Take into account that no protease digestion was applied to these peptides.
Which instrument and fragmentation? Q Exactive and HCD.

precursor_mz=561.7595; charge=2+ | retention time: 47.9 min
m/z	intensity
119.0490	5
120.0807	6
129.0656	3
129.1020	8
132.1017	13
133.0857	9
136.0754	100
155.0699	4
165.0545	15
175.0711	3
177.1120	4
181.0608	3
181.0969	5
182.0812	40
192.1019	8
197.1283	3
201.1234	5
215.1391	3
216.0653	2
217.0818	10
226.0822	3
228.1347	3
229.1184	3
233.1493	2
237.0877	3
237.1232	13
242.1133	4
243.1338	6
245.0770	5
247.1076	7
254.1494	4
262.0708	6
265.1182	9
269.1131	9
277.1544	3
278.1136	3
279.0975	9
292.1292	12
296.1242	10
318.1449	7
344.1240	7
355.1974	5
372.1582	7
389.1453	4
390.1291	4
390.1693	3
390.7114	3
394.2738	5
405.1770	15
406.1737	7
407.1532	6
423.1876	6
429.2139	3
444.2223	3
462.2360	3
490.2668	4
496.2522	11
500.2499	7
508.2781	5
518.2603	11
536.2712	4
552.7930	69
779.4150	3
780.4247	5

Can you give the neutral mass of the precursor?
Taking the proton mass 1.00728 off the m/z and then multiplying by 2 gives 1121.504 Da.

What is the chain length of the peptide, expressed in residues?
9 amino acid residues.

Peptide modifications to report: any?
The answer is no.

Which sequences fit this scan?
YTASIYQNY (secure)

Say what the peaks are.
136.0754: Y immonium, 182.0812: y1, 201.1234: int. SI, 237.1232: a2, 247.1076: b2-H2O, 265.1182: b2, 277.1544: int. IY, 278.1136: y2-H2O, 279.0975: y2-NH3, 292.1292: int. YQ, 296.1242: y2, 318.1449: b3-H2O, 405.1770: b4-H2O, 406.1737: y3-H2O, 407.1532: y3-NH3, 423.1876: b4, 508.2781: a5, 518.2603: b5-H2O, 536.2712: b5

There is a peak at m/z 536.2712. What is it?
Ion b5 is the peak at m/z 536.2712: the first 5 residues (YTASI), charge 1+.

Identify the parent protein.
Nuclear factor interleukin-3-regulated protein (NFIL3, Q16649), residues 239 to 247.